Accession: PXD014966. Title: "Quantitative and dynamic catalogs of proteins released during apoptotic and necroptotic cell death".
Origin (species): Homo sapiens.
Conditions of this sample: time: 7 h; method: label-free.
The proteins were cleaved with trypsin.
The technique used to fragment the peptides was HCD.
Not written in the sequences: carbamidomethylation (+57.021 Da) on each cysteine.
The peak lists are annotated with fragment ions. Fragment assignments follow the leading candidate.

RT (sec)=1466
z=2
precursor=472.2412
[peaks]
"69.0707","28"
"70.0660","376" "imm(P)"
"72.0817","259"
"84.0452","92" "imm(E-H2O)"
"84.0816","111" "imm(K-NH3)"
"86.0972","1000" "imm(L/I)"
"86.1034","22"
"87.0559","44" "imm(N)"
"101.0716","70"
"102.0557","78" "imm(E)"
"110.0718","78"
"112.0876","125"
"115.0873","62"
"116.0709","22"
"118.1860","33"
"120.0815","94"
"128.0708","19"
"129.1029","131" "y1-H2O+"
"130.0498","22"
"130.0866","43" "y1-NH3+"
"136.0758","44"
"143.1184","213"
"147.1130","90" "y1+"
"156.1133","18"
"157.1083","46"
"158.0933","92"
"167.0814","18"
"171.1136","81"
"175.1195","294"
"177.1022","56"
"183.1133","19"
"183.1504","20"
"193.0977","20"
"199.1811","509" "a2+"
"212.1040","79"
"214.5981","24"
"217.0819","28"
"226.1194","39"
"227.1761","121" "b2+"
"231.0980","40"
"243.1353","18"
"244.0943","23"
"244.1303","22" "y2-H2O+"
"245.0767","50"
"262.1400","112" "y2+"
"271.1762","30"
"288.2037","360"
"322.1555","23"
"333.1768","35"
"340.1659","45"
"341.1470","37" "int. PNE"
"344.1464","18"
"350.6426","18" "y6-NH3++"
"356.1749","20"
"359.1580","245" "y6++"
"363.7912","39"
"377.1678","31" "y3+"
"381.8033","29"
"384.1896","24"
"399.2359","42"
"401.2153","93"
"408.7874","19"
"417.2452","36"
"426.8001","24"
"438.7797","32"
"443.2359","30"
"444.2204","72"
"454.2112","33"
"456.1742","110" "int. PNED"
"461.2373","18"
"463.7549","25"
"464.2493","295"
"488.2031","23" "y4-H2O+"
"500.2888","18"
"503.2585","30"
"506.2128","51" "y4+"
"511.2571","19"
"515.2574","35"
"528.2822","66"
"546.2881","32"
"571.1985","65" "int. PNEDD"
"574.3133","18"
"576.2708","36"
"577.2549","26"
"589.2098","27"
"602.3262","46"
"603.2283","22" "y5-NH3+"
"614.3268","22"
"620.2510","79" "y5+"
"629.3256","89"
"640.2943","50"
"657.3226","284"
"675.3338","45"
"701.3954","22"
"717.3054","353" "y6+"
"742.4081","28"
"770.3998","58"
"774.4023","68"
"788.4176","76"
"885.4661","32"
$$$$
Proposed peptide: ILPNEDDK
Confidence: 99%
Mods: none
Elemental formula: C40H66N10O16
Monoisotopic mass: 942.4658 Da
Error: +2.1 ppm
Cleavages seen: 6 of 7
Protein: Phosphatidylinositol 3,4,5-trisphosphate 5-phosphatase 1 (INPP5D, Q92835)
Residues: 55-62
Species: Homo sapiens
Order not fixed by the main ion series: none
Probable co-eluting peptide: RLEELER, charge 2, m/z 472.76; its peaks: y1+ at 175.12, b3+ at 399.24, y3+ at 417.25, b4+ at 528.28, y4+ at 546.29, y5+ at 675.33, y6+ at 788.42